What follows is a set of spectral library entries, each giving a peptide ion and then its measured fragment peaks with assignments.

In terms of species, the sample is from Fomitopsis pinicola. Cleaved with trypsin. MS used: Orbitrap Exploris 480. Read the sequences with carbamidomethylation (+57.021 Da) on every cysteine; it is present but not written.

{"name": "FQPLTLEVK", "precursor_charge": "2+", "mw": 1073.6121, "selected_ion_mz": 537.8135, "peaks": [[981.506, 4], [980.515, 6], [851.478, 12], [799.493, 44, "y7"], [734.392, 6], [733.392, 4], [702.432, 5, "y6"], [653.382, 8], [589.354, 8, "y5"], [554.321, 13, "internal-PLTLE"], [526.322, 4], [488.307, 7, "y4"], [416.030, 5], [407.265, 4], [400.745, 5], [400.251, 10, "y7++"], [375.228, 8, "y3"], [318.057, 3], [312.193, 8, "internal-PLT"], [299.062, 8], [294.180, 6, "internal-PLT-H2O"], [276.135, 14, "b2"], [259.108, 11, "b2-NH3"], [246.181, 6, "y2"], [242.083, 11], [229.118, 5, "internal-EV"], [226.566, 29], [226.534, 21], [224.188, 3], [218.407, 4], [215.139, 6, "internal-LT"], [211.145, 9, "internal-PL"], [201.124, 36, "internal-EV-CO"], [197.128, 4, "internal-LT-H2O"], [193.522, 3], [185.092, 3], [183.464, 3], [183.150, 5, "internal-PL-CO"], [183.112, 4], [175.119, 5], [173.128, 7], [165.102, 49], [155.083, 3], [149.045, 4], [130.086, 5, "y1-NH3"], [129.102, 12, "y1-H2O"], [120.081, 100, "imm. F"]]}
Estimated confidence: 99%

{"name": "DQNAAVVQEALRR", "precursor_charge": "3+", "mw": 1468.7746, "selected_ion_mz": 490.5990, "peaks": [[868.437, 15], [854.492, 10, "y7-NH3"], [827.398, 8], [779.374, 13], [755.414, 12, "y6-NH3"], [754.385, 16], [685.835, 8], [683.865, 14], [683.363, 11], [669.375, 12, "y12-NH3++"], [627.357, 12, "y5-NH3"], [613.850, 88, "y11++"], [605.840, 16], [589.295, 36], [559.280, 11], [556.830, 60, "y10++"], [521.311, 61, "y9++"], [485.793, 45, "y8++"], [466.479, 8], [457.255, 10], [436.263, 32, "y7++"], [420.993, 20], [419.997, 31], [418.992, 9], [414.180, 7], [402.981, 16], [401.986, 36], [400.984, 9], [386.726, 16, "y6++"], [378.207, 8, "y6-NH3++"], [358.136, 7, "b3"], [356.193, 8, "internal-NAAV"], [257.124, 14, "internal-NAA"], [244.092, 39, "b2"], [236.568, 8], [228.136, 8], [227.067, 20, "b2-NH3"], [226.574, 14], [226.544, 100], [226.084, 11, "b2-H2O"], [201.123, 16], [197.129, 10], [186.087, 7], [175.119, 43, "y1"], [174.055, 8], [173.128, 49], [171.149, 11], [171.114, 8], [163.085, 6], [159.092, 9], [143.717, 7], [143.118, 9], [136.075, 22], [133.061, 65], [130.066, 8], [129.102, 22], [129.065, 9], [120.081, 22]]}
Estimated confidence: 99%